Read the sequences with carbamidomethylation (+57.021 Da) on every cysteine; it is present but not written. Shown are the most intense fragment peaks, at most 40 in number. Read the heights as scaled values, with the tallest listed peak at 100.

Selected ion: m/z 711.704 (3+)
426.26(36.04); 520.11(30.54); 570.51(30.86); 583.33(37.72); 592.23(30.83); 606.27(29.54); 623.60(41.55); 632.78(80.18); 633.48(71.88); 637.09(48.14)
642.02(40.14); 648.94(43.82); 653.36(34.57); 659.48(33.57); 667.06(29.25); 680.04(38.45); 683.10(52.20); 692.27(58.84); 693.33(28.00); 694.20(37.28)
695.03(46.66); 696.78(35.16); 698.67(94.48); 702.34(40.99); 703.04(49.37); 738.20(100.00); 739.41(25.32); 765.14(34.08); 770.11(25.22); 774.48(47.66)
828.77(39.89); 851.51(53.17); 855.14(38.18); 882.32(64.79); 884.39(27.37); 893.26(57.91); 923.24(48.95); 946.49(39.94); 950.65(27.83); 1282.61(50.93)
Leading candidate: LQNLDALSNLTVLSM(ox)QSNR
Probability: 90%
Modified residues: oxidation on M15
Chemical formula: C88H153N27O32S
Matched intensity: 30%
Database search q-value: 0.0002
Peak assignments: y6 at 738.20 | b13++ at 698.67 | y7 at 851.51 | y12++ at 683.10 | b12 at 1282.61 | b17++ at 923.24 | b12++ at 642.02 | y17++ at 946.49 | b11++ at 592.23 | y8 at 950.65

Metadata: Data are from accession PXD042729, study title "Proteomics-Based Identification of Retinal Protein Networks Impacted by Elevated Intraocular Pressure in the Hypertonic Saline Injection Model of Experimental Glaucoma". The sample comes from Rattus norvegicus. The study asks how elevated intraocular pressure changes the retina proteome in a rat model of glaucoma. Ocular hypertension was induced in male retired breeder Brown Norway rats by hypertonic saline injection into an episcleral vein, and retinae were collected three weeks later. These were compared with normotensive control retinae by label-free shotgun proteomics, with selected proteins verified by targeted PRM. Recorded for this sample: strain: Brown Norway; material: retina; health: ocular hypertension; treatment: hypertonic saline episcleral vein injection; time: 3 weeks after ocular hypertension. Enzyme: trypsin. Acquisition instrument: LTQ Orbitrap Velos. Low-resolution MS/MS; allow 0.5 m/z on fragment masses.